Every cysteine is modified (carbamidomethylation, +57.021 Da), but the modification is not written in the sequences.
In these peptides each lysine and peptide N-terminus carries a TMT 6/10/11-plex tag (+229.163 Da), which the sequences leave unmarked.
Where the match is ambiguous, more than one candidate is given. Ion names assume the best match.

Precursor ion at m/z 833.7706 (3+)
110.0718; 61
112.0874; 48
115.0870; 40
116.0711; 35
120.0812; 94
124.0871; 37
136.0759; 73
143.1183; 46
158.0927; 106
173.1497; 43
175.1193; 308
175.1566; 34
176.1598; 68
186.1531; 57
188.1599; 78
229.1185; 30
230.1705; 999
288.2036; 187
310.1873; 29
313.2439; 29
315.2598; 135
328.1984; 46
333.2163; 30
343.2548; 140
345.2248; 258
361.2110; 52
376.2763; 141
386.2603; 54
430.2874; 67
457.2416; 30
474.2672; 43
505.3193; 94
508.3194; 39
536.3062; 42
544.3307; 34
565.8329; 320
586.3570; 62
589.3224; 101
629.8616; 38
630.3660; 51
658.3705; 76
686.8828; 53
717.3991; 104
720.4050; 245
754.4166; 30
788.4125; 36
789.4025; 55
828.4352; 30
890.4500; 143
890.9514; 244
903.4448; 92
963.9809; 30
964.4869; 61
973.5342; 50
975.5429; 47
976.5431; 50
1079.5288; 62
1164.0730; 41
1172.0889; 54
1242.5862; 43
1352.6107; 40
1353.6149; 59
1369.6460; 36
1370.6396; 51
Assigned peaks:
175.1193,y1
288.2036,y2
345.2248,y3
474.2672,y4
720.4050,y6
1369.6460,y12
343.2548,b1
430.2874,b2
544.3307,b3
658.3705,b4
508.3194,b5++
565.8329,b6++
629.8616,b7++
686.8828,b9++
890.4500,b12++
963.9809,b13++
158.0927,y1-NH3
328.1984,y3-NH3
457.2416,y4-NH3
1352.6107,y12-NH3
315.2598,a1
229.1185,internal VE
112.0874,imm(R-NH3)
120.0812,imm(F)
136.0759,imm(Y)
230.1705,whole tag
630.3660,b7++ isotope
890.9514,b12++ isotope
964.4869,b13++ isotope
1353.6149,y12-NH3 isotope
1370.6396,y12 isotope
Candidate peptides: {"ISNNKDQGGYEDFVEGLR": "99%"}
Elemental formula: C103[13C]8H173N27[15N]2O36 | Calculated mass: 2498.2807 Da | Explained intensity: 69% | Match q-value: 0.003 | Protein: Myosin light chain 1/3, skeletal muscle isoform (Myl1, P05977) | Position in protein: 114-131 | Neutral mass: 2498.290 Da | Residues whose order the peaks leave open: Y10-D12

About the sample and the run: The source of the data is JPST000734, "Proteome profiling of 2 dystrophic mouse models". The material is from Mus musculus. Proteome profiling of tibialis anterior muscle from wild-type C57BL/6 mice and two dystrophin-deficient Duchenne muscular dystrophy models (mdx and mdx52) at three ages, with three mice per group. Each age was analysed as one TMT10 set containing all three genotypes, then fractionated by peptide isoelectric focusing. Experimental condition: strain: C57BL/6 background; material: tibialis anterior muscle; health: mixed: healthy and Duchenne muscular dystrophy models; time: 80 weeks of age; multiplexed genotypes: wild type, mdx, mdx52 (3 mice each); fraction: IEF fraction 39. Protease for the digest: trypsin. Recorded with HCD fragmentation (instrument: Q Exactive).